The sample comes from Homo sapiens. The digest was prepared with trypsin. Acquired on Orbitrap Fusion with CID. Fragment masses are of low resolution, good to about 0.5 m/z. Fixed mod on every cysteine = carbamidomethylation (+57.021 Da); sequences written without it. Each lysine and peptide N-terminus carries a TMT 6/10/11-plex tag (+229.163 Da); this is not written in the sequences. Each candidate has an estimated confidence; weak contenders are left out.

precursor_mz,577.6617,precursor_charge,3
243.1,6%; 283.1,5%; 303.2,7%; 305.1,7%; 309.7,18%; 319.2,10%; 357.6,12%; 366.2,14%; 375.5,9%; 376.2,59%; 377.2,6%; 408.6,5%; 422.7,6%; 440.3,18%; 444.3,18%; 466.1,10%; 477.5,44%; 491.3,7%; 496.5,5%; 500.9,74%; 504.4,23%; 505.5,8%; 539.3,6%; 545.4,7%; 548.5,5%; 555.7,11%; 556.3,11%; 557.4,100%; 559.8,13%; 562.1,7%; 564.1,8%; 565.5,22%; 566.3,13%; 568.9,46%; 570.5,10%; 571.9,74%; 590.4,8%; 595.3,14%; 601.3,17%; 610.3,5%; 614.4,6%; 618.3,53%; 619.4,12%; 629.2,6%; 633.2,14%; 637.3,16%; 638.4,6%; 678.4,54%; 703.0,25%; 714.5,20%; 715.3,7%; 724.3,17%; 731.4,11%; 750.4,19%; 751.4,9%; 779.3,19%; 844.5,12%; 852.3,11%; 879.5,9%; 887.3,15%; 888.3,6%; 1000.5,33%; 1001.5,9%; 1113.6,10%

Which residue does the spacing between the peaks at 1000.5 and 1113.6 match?
For a gap of 113.1, the match is leucine or isoleucine (L/I), with residue mass 113.1.

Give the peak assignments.
376.2 = y1 +K; 504.4 = y2 +Q; 618.3 = y3 +N; 309.7 = y3(2+); 731.4 = y4 +I; 366.2 = y4(2+); 844.5 = y5 +L; 422.7 = y5(2+); 629.2 = y9(2+); 408.6 = b5(2+); 887.3 = b6 +A; 444.3 = b6(2+); 1000.5 = b7 +L; 500.9 = b7(2+); 1113.6 = b8 +I; 557.4 = b8(2+); 614.4 = b9(2+) +N; 678.4 = b10(2+) +Q; 601.3 = y3-NH3; 548.5 = b8-H2O(2+); 571.9 = prec-H2O(3+); 377.2 = y1+i; 505.5 = y2+i; 619.4 = y3+i; 888.3 = b6+i; 1001.5 = b7+i

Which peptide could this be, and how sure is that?
DEINDALINQK
Estimated confidence: 0.99